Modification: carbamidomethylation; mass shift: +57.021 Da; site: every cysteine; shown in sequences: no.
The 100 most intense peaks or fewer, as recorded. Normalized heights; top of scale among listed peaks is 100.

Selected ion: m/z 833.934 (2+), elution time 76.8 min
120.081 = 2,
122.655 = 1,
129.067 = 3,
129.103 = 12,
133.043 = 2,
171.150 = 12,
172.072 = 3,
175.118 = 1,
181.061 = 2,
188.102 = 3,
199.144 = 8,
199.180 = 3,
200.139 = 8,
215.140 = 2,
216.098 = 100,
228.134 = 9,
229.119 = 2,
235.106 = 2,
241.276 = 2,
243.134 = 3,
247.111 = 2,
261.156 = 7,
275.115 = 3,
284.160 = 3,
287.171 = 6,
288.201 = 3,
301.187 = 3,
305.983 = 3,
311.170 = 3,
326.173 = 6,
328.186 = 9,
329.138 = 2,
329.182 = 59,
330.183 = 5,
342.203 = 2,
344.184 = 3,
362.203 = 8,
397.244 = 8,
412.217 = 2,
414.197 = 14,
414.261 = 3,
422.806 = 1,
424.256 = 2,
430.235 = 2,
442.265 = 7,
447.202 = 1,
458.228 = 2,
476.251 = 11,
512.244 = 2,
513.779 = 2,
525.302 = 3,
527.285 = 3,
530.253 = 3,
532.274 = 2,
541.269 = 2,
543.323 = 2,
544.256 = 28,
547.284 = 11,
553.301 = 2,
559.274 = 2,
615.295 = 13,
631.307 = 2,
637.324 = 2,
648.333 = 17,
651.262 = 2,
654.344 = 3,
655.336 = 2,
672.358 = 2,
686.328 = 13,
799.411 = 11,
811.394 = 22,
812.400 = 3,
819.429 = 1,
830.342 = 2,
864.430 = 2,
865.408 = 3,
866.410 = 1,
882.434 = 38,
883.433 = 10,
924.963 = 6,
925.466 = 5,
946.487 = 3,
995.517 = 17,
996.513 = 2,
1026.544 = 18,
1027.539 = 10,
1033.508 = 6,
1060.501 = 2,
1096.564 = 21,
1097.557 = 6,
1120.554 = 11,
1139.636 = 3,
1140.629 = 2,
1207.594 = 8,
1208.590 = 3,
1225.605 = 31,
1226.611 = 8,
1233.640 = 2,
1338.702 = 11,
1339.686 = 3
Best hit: TNLIETIAYTANTNK, firm
Modified residues: none
Monoisotopic mass: 1665.8574 Da
Matched intensity: 63%
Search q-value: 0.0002
Protein match: Elongation factor G (EF-G) (fusA1, Q18CA6)
Observed mass: 1665.853 Da
Explained peaks:
- 261.156: y2 +NK
- 362.203: y3 +T
- 476.251: y4 +N
- 547.284: y5 +A
- 648.333: y6 +T
- 811.394: y7 +Y
- 882.434: y8 +A
- 995.517: y9 +I
- 1096.564: y10 +T
- 1225.605: y11 +E
- 1338.702: y12 +I
- 216.098: b2 +TN
- 329.182: b3 +L
- 442.265: b4 +I
- 672.358: b6 +ET
- 129.103: y1-H2O
- 530.253: y5-NH3
- 631.307: y6-NH3
- 865.408: y8-NH3
- 1207.594: y11-H2O
- 311.170: b3-H2O
- 424.256: b4-H2O
- 553.301: b5-H2O
- 654.344: b6-H2O
- 655.336: b6-NH3
- 188.102: a2
- 301.187: a3
- 200.139: int NL-CO
- 215.140: int TI
- 228.134: int NL
- 235.106: int AY
- 243.134: int IE
- 326.173: int IET-H2O
- 344.184: int IET
- 330.183: b3 iso1
- 812.400: y7 iso1
- 866.410: y8-NH3 iso1
- 883.433: y8 iso1
- 996.513: y9 iso1
- 1208.590: y11-H2O iso1
- 1226.611: y11 iso1

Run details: The material is from Clostridioides difficile 630. The study characterises CotL, a spore coat protein of Clostridioides difficile needed for assembly of the spore coat and exosporium. Shotgun proteomics of purified spores was used to identify spore proteins. Only one run, from strain 630 spores, is deposited here. Conditions of this sample: strain: 630; material: spores; extract: total spore proteins, urea 8 M. The digesting enzyme was trypsin. Note that the data were acquired on Q Exactive HF with HCD fragmentation.